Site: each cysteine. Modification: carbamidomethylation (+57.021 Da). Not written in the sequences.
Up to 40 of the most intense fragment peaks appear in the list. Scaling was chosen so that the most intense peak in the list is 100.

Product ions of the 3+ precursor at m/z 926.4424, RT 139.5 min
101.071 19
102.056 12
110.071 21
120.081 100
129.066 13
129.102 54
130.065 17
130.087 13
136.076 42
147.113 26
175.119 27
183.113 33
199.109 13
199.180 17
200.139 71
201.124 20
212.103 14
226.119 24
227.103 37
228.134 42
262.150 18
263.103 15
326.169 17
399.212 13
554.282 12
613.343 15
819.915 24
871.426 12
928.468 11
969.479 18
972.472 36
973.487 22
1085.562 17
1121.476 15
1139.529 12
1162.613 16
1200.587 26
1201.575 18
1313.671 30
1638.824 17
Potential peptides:
  QVFDN[+0.9840]GSIYNPEVLDITEETLHSR	uncertain
  QVFDNGSIYNPEVLDITEETLHSR selected as M+1	outside chance
  QVFDNGSIYN[+0.9840]PEVLDITEETLHSR	outside chance
Neutral mass: 2776.305 Da
Ion assignments (best match):
mz,ion
101.071,a1+
102.056,imm E
110.071,imm H
120.081,imm F
136.076,imm Y
175.119,y1+
183.113,int. SI-H2O
199.109,int. PE-CO
200.139,a2+
201.124,int. SI
212.103,int. NP
227.103,int. PE
228.134,b2+
262.150,y2+
263.103,int. FD
326.169,int. PEV
399.212,y3+
554.282,int. PEVLD
613.343,y5+
819.915,y14++
871.426,y7+
972.472,y8+
1085.562,y9+
1121.476,b10-H2O+
1200.587,y10+
1313.671,y11+
1638.824,y14+

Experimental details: The biological material was derived from Homo sapiens. These are HCD spectra.